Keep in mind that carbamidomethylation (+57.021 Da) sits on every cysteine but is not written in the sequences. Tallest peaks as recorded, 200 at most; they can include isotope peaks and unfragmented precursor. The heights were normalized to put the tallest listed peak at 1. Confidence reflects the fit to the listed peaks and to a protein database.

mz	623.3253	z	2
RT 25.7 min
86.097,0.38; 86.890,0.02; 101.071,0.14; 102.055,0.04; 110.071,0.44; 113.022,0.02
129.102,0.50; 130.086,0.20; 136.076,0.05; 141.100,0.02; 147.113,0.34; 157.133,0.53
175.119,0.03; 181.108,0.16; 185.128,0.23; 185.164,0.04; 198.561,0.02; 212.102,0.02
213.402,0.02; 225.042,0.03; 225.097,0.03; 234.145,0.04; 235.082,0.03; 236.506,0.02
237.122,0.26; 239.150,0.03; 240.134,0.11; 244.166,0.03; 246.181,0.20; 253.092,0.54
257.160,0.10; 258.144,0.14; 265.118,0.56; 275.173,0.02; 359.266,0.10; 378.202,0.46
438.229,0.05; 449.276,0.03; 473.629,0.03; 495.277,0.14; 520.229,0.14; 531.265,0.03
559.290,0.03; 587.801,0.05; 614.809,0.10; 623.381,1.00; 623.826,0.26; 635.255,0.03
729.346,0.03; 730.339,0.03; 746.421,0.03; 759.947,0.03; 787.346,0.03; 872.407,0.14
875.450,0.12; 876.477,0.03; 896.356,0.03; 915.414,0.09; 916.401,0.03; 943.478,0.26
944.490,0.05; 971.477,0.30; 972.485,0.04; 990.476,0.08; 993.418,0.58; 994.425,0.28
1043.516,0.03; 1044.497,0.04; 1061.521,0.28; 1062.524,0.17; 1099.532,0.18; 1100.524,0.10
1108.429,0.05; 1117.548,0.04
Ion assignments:
- 147.113: y1 +K
- 275.173: y2 +Q
- 746.421: y6
- 875.450: y7 +E
- 438.229: y7(2+)
- 990.476: y8 +D
- 1061.521: y9 +A
- 531.265: y9(2+)
- 587.801: y10(2+) +L
- 185.128: b2 +AL
- 872.407: b8
- 971.477: b9 +V
- 1099.532: b10 +Q
- 129.102: y1-18
- 130.086: y1-17
- 257.160: y2-18
- 258.144: y2-17
- 1043.516: y9-18
- 1044.497: y9-17
- 157.133: a2
- 943.478: a9
- 614.809: prec-17(2+)
- 86.097: L/I immonium
- 101.071: Q immonium
- 102.055: E immonium
- 972.485: b9 iso1
- 1062.524: y9 iso1
Interpretation: ALADERESVQK - near certain, 99%
Molecular formula: C51H88N16O20; Precursor mass error: -0.0 ppm; Explained intensity: 42%; Bonds covered: 8 of 10; Protein: Spectrin beta chain (MEDL_33066, A0A8S3SNE2); Location: 41-51; Taxon: Mytilus edulis; Measured neutral mass: 1244.636 Da; Residues the ladder does not order: R6-S8

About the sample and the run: The sample was obtained from Mytilus edulis. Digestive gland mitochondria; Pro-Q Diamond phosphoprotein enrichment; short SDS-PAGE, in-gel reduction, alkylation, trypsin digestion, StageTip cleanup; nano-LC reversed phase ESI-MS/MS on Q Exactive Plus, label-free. Conditions of this sample: material: digestive gland mitochondria; extract: phosphoprotein enrichment; treatment: hypoxia-reoxygenation (10 min anoxia, 15 min reoxygenation). Digestion was done with trypsin.